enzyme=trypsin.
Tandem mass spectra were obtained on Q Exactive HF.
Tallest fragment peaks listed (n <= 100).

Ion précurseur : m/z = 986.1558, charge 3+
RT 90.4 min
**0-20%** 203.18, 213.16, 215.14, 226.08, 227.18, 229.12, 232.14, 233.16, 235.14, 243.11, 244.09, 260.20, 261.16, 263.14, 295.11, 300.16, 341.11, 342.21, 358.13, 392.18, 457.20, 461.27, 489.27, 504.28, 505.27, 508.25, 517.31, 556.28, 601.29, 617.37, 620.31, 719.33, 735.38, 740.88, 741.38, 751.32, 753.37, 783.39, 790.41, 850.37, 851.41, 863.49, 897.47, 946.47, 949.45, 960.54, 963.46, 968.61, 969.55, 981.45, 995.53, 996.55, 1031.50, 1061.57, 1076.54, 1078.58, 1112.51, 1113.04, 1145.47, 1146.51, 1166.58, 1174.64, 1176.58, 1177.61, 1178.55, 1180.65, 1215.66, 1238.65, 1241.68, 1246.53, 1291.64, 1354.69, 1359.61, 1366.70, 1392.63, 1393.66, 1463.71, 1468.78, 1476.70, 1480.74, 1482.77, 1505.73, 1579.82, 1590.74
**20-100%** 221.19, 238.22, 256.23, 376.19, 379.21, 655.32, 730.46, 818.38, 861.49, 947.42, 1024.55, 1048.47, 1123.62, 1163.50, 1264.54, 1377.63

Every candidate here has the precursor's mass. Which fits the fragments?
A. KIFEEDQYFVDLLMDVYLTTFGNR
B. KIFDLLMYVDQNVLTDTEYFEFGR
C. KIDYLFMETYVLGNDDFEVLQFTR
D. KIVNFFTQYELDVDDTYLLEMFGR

B

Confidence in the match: 99%
Peaks accounted for: 213.16 = internal VL; 215.14 = internal LT; 227.18 = internal LL; 229.12 = internal DL; 232.14 = y2; 233.16 = internal IF-CO; 235.14 = internal YV-CO; 243.11 = internal QN; 244.09 = internal DQ; 261.16 = internal IF; 263.14 = internal YV; 295.11 = internal MY; 376.19 = internal IFD; 379.21 = y3; 457.20 = internal VDQN; 504.28 = b4; 508.25 = y4; 617.37 = b5; 655.32 = y5; 730.46 = b6; 740.88 = b12²⁺; 741.38 = b12²⁺ isotope; 790.41 = b13²⁺; 818.38 = y6; 861.49 = b7; 897.47 = b15²⁺; 946.47 = b16-NH3²⁺; 947.42 = y7; 996.55 = a8; 1024.55 = b8; 1048.47 = y8; 1123.62 = b9; 1145.47 = y9-H2O; 1163.50 = y9; 1238.65 = b10; 1246.53 = y10-H2O; 1264.54 = y10; 1359.61 = y11-H2O; 1366.70 = b11; 1377.63 = y11; 1463.71 = b12-NH3; 1476.70 = y12; 1480.74 = b12; 1579.82 = b13; 1590.74 = y13